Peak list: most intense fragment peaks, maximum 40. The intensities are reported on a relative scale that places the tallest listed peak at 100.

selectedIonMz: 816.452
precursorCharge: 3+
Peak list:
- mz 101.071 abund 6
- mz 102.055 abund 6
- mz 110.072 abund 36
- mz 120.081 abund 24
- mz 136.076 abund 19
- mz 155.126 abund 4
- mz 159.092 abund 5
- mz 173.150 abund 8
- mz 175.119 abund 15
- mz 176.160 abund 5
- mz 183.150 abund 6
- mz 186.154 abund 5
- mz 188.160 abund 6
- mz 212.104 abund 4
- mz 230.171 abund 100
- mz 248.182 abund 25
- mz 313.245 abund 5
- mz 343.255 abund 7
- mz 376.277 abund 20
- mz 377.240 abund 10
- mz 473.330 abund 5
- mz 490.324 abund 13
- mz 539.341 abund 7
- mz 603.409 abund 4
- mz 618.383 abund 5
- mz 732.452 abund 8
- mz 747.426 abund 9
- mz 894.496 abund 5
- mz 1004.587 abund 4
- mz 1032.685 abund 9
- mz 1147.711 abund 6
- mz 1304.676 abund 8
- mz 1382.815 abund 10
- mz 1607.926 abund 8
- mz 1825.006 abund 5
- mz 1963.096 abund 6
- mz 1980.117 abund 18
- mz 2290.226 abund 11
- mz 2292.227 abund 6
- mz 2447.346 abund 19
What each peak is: [(376.277, "y1"), (1032.685, "y5"), (1147.711, "y6"), (377.240, "b1"), (490.324, "b2"), (618.383, "b3"), (747.426, "b4"), (894.496, "b5"), (2447.346, "parent"), (101.071, "Q immonium"), (102.055, "E immonium"), (120.081, "F immonium"), (136.076, "Y immonium"), (230.171, "intact tag")]
Interpretation: [TMT6plex]-FLQEFYQDDELGK[TMT6plex]K[TMT6plex]
Certainty: confident
Lower-ranked matches: n/a
PTMs: a TMT 6/10/11-plex tag on the N-terminus, a TMT 6/10/11-plex tag on K13 and a TMT 6/10/11-plex tag on K14
Calculated mass: 2446.3353 Da
Intensity explained: 52%
Bond coverage: 8 of 13
Stretches of unproven order: Y6-D8, E10-K13

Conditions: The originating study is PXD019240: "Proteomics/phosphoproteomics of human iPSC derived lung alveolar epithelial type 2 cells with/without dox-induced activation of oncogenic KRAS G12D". Source organism: Homo sapiens. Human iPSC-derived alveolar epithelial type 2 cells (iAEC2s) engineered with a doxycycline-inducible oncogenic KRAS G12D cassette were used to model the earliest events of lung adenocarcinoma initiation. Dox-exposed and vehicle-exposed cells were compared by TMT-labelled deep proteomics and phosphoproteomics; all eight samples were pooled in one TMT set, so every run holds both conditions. Sample conditions: strain: iPSC line with NKX2-1 GFP and SFTPC tdTomato reporters; material: iPSC-derived alveolar epithelial type 2 cells; genotype: doxycycline-inducible KRAS G12D in AAVS1; extract: whole proteome; tmt mix: doxycycline vs vehicle. Protease used: trypsin. Instrument for these spectra: Q Exactive HF-X. Charge deconvolution was applied to those fragments whose charge was readable.